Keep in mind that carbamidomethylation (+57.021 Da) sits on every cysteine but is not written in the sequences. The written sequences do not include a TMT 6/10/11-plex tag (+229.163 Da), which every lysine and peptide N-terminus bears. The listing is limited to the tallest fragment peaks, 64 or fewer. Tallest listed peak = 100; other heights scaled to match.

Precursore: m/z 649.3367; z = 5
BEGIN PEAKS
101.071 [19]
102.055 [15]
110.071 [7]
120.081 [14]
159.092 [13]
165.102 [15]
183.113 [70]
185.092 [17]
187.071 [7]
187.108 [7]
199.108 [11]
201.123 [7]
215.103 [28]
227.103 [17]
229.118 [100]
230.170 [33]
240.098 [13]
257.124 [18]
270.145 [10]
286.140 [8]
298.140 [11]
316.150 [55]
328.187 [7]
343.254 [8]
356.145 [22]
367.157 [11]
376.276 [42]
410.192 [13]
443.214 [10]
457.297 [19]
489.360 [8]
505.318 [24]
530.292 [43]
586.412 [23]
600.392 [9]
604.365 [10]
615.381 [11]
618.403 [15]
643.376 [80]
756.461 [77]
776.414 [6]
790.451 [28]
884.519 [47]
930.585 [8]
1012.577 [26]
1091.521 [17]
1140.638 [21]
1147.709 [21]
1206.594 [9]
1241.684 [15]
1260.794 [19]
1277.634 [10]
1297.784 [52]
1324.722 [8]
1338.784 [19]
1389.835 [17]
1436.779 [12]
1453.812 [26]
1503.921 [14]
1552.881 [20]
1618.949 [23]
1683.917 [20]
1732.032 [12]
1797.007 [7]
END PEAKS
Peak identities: 376.276 y1 +K | 489.360 y2 +L | 586.412 y3 +P | 1338.784 y9 | 1453.812 y10 +D | 1552.881 y11 +V | 1683.917 y12 +M | 1797.007 y13 +L | 343.254 b1 +L | 457.297 b2 +N | 604.365 b3 +F | 776.414 b5 +N[+0.9840]G | 1091.521 b8 +EGE | 1436.779 y10-NH3 | 101.071 Imm-Q | 102.055 Imm-E | 120.081 Imm-F | 159.092 Imm-W | 230.170 cleaved tag
Rank 1: LNFN[+0.9840]GEGEPEELMVDNWRPAQPLK
Confidence in the match: 0.95
PTMs: deamidation on N4 | Calculated monoisotopic mass: 3241.6483 Da | Error: -0.4 ppm | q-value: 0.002 | From protein: Carbonic anhydrase 2 (CA2, P00918) | Measured neutral mass: 3241.647 Da

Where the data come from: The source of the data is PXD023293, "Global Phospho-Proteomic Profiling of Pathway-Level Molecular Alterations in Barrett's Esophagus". Sample source (organism): Homo sapiens. Sample conditions: material: esophageal biopsy; multiplexed: Barrett's esophagus, paired adjacent normal and non-Barrett's control biopsies. Digestion: trypsin. The instrument was Q Exactive HF-X. Fragment m/z values are singly charged equivalents where a charge could be assigned, and as recorded otherwise.